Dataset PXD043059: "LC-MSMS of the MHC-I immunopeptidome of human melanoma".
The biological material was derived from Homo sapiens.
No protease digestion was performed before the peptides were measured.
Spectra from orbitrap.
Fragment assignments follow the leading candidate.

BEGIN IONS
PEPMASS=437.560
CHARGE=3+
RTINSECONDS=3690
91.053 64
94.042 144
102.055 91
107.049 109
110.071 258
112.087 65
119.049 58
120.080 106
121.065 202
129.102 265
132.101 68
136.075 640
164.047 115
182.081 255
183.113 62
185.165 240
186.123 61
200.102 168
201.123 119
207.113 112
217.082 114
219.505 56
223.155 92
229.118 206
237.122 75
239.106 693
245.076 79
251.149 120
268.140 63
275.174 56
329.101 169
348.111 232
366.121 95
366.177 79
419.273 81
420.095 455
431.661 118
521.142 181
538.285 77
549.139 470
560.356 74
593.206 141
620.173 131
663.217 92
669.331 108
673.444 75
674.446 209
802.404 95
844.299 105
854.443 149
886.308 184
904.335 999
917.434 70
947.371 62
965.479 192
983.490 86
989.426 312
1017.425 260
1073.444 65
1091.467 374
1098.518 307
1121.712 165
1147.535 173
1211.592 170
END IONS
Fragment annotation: 102.055 = Imm-E, 136.075 = Imm-Y, 182.081 = y1, 185.165 = a2, 538.285 = y4, 669.331 = y5, 854.443 = y7, 965.479 = y8-18, 983.490 = y8, 1098.518 = y9, 1211.592 = y10
Putative peptide: VLDEGKMKLDY
Conf.: firm, 99%
Mods: none; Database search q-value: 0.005; Order not shown by the fragments: G5-K6, K8-D10